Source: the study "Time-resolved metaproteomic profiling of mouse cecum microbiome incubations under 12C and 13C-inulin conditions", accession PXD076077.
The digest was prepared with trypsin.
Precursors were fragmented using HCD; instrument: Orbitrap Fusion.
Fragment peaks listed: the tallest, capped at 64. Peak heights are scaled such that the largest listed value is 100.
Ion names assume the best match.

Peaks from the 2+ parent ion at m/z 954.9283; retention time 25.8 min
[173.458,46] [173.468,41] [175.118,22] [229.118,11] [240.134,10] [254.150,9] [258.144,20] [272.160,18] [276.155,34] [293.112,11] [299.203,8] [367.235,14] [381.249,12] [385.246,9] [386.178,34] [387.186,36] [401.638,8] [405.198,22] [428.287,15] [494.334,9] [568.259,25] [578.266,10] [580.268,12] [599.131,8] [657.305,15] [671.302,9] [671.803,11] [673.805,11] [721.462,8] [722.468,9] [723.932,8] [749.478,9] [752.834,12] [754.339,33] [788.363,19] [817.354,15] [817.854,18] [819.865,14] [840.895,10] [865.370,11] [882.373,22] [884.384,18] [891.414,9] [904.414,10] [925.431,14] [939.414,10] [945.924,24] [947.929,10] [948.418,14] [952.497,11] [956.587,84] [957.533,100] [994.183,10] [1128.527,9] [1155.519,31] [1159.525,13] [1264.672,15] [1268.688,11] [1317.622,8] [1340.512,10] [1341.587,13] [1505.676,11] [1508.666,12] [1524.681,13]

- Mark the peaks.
  y_3-H2O at 387.186, y_2 at 276.155, b_3 at 386.178, y_5 at 754.339, b_10 at 1155.519, y_4 at 568.259, precursor-H2O++ at 945.924, y_3 at 405.198, y_2-H2O at 258.144, b_7 at 788.363, b_13++ 13C at 817.854, b_13++ at 817.354, b_8 at 925.431, b_11 at 1341.587, b_12++ at 752.834, b_11++ 13C at 671.803, y_6-H2O at 865.370, y_12-H2O at 1505.676, b_10++ at 578.266, b_11++ at 671.302

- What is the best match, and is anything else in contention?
  NDRPGTFHTEWYEEK
Est. probability: 0.99

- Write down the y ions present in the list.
  y2, y3, y4 and y5.

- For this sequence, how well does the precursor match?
  The calculated m/z equals 954.9292; accordingly, the error equals -0.9 ppm.

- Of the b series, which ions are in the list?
  b3, b7, b8, b10, b11, b12 and b13.

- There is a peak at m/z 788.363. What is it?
  m/z 788.363 = b_7; the first 7 residues (NDRPGTF), charge 1+.